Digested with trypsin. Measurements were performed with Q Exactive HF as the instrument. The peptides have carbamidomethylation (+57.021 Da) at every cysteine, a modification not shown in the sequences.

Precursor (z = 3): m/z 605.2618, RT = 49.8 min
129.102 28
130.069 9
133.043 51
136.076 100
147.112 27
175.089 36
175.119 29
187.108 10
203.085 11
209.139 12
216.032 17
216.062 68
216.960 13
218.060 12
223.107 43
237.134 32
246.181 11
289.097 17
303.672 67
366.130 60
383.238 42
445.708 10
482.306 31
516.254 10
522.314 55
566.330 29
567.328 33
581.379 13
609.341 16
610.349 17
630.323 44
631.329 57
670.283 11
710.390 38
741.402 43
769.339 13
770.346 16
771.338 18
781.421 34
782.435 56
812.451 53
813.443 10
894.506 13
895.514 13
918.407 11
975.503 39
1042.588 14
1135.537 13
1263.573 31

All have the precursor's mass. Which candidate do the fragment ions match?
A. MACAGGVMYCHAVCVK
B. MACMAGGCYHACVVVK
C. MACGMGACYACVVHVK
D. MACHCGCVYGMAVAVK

The answer is C, MACGMGACYACVVHVK. How many b and y ions does each candidate match? 3 for A, 6 for B, 11 for C and 3 for D.

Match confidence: very high
Labelled peaks: 147.112 = y1, 246.181 = y2, 383.238 = y3, 482.306 = y4, 581.379 = y5, 741.402 = y6, 812.451 = y7, 975.503 = y8, 1135.537 = y9, 1263.573 = y11, 203.085 = b2, 129.102 = y1-H2O, 175.089 = a2, 289.097 = internal-ACG, 133.043 = imm C(cam), 136.076 = imm Y
Probably co-isolated: FPQCHVFIATSPIHR, charge 3, m/z 603.98; its peaks: 175.119 = y1, 522.314 = y4, 609.341 = y5, 710.390 = y6, 769.339 = b6, 894.506 = y8